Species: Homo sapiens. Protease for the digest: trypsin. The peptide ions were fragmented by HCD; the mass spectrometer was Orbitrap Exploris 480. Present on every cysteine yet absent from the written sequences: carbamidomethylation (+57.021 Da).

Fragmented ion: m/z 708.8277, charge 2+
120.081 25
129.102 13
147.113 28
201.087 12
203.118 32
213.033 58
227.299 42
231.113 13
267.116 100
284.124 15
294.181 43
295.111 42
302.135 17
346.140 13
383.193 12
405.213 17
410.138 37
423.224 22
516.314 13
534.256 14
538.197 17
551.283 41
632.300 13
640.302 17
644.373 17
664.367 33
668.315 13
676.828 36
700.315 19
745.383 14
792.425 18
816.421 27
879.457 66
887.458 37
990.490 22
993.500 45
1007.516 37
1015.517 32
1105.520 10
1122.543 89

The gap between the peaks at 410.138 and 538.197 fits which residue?
With a residue mass of 128.059, glutamine (Q) matches the gap of 128.059.

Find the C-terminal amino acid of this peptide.
K, that is, lysine.

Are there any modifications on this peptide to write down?
Yes. Modification(s): oxidation on M1.

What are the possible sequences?
M(ox)FDQSQIQEFK
Estimated probability: 0.99

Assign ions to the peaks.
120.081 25 imm(F)
129.102 13 y1-H2O
147.113 28 y1
201.087 12 ?
203.118 32 ?
213.033 58 ?
227.299 42 ?
231.113 13 b2-CH4SO
267.116 100 a2
284.124 15 ?
294.181 43 y2
295.111 42 b2
302.135 17 ?
346.140 13 b3-CH4SO
383.193 12 ?
405.213 17 y3-H2O
410.138 37 b3
423.224 22 y3
516.314 13 ?
534.256 14 y4-NH3
538.197 17 b4
551.283 41 y4
632.300 13 ?
640.302 17 ?
644.373 17 ?
664.367 33 y5
668.315 13 ?
676.828 36 precursor-CH4SO++
700.315 19 precursor-NH3++
745.383 14 ?
792.425 18 y6
816.421 27 ?
879.457 66 y7
887.458 37 ?
990.490 22 y8-NH3
993.500 45 ?
1007.516 37 y8
1015.517 32 ?
1105.520 10 y9-NH3
1122.543 89 y9

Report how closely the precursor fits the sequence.
By calculation the m/z is 708.8268, which means an error of +1.2 ppm.

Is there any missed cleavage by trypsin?
No, none.